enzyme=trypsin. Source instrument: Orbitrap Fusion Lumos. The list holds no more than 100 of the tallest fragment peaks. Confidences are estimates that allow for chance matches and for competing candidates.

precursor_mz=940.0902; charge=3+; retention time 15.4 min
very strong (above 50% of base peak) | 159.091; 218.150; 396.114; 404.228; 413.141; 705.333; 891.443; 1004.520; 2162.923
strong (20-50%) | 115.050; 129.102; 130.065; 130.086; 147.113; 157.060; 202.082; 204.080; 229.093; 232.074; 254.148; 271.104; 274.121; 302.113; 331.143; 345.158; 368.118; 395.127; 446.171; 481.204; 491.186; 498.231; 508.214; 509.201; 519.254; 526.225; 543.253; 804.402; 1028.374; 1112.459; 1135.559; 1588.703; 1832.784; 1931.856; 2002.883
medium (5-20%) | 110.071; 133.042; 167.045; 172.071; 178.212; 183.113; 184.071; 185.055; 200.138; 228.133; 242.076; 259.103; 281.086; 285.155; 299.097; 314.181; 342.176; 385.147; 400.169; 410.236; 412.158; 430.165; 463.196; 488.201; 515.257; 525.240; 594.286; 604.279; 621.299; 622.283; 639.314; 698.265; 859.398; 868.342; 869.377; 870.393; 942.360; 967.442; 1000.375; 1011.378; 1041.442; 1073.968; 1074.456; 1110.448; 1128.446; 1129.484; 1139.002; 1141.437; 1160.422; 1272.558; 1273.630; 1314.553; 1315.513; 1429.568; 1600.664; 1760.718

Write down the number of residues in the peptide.
A total of 25 residues.

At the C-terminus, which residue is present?
The residue is lysine (K).

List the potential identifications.
SNGGNLLC(cam)AVDESNDHMLSVWDWAK (99%)

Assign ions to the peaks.
- 404.228: y3
- 159.091: imm W
- 705.333: y5
- 413.141: b5-17
- 891.443: y7
- 1004.520: y8
- 2162.923: y18
- 218.150: y2
- 519.254: y4
- 147.113: y1
- 526.225: b6-17
- 1135.559: y9
- 1832.784: y15
- 232.074: C(cam)A internal
- 2002.883: y17
- 202.082: b2
- 229.093: NGG internal
- 345.158: LC(cam)A internal
- 331.143: C(cam)AV internal
- 1588.703: y13
- 302.113: WD internal
- 129.102: y1-18
- 274.121: LC(cam) internal
- 204.080: C(cam)A-28 internal
- 130.086: y1-17
- 804.402: y6
- 446.171: C(cam)AVD internal
- 1931.856: y16
- 543.253: b6
- 115.050: GG internal
- 200.138: y2-18
- 525.240: b6-18
- 259.103: b3
- 172.071: NG internal
- 342.176: GGNL internal
- 185.055: b2-17
- 110.071: imm H
- 639.314: b7-17
- 412.158: b5-18
- 242.076: b3-17
- 133.042: imm C(cam)
- 285.155: GNL internal
- 515.257: a6
- 299.097: b4-17
- 430.165: b5
- 228.133: NL internal
- 184.071: b2-18

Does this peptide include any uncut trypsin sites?
No missed cleavages.

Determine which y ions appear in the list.
y1, y2, y3, y4, y5, y6, y7, y8, y9, y13, y15, y16, y17 and y18.

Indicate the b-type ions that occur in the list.
b2, b3, b5 and b6.